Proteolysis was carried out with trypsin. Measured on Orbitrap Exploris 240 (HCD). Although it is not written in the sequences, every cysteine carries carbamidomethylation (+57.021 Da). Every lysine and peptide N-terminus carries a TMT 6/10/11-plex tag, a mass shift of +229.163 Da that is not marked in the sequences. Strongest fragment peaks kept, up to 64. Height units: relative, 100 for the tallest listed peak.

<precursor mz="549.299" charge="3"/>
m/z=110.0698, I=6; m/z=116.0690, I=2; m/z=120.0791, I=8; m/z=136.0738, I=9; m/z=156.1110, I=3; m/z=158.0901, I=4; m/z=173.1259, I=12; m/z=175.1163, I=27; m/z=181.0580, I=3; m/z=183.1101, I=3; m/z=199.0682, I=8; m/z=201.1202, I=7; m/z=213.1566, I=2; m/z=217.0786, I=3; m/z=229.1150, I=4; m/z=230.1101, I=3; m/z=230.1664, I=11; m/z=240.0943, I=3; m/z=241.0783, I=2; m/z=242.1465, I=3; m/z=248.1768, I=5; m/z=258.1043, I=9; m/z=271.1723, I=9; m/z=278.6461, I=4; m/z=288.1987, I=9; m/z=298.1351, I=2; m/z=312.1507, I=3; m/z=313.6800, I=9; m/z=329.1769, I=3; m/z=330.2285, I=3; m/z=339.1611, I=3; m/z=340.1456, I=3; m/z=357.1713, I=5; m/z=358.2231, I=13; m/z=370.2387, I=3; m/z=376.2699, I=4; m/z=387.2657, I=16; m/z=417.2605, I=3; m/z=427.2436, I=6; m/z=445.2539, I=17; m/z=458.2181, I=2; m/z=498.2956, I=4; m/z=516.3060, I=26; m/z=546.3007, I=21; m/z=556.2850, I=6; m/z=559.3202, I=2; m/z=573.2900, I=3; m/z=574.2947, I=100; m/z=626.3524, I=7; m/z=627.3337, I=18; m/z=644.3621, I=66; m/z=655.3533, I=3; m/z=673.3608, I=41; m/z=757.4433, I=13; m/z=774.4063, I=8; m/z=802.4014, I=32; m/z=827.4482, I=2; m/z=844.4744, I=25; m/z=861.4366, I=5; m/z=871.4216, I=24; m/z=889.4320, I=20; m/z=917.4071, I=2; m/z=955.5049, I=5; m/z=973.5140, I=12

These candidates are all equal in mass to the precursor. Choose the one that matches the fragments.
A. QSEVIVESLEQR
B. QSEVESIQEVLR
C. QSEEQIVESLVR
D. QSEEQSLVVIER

B fits best.

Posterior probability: 99%
Explained peaks: 175.1163 (y1) | 288.1987 (y2) | 387.2657 (y3) | 516.3060 (y4) | 644.3621 (y5) | 757.4433 (y6) | 844.4744 (y7) | 973.5140 (y8) | 358.2231 (b1) | 445.2539 (b2) | 574.2947 (b3) | 673.3608 (b4) | 802.4014 (b5) | 889.4320 (b6) | 158.0901 (y1-NH3) | 271.1723 (y2-NH3) | 370.2387 (y3-NH3) | 498.2956 (y4-H2O) | 626.3524 (y5-H2O) | 627.3337 (y5-NH3) | 313.6800 (y5-H2O(2+)) | 827.4482 (y7-NH3) | 955.5049 (y8-H2O) | 427.2436 (b2-H2O) | 556.2850 (b3-H2O) | 655.3533 (b4-H2O) | 871.4216 (b6-H2O) | 330.2285 (a1) | 417.2605 (a2) | 546.3007 (a3) | 774.4063 (a5) | 861.4366 (a6) | 173.1259 (int(SI-CO)) | 183.1101 (int(SI-H2O)) | 199.0682 (int(SE-H2O)) | 201.1202 (int(SI)) | 213.1566 (int(VL)) | 217.0786 (int(SE)) | 229.1150 (int(EV)) | 230.1101 (int(QE-CO)) | 240.0943 (int(QE-H2O)) | 242.1465 (int(IQ)) | 258.1043 (int(QE)) | 329.1769 (int(SIQ)) | 339.1611 (int(QEV-H2O)) | 357.1713 (int(QEV)) | 458.2181 (int(ESIQ)) | 230.1664 (whole tag)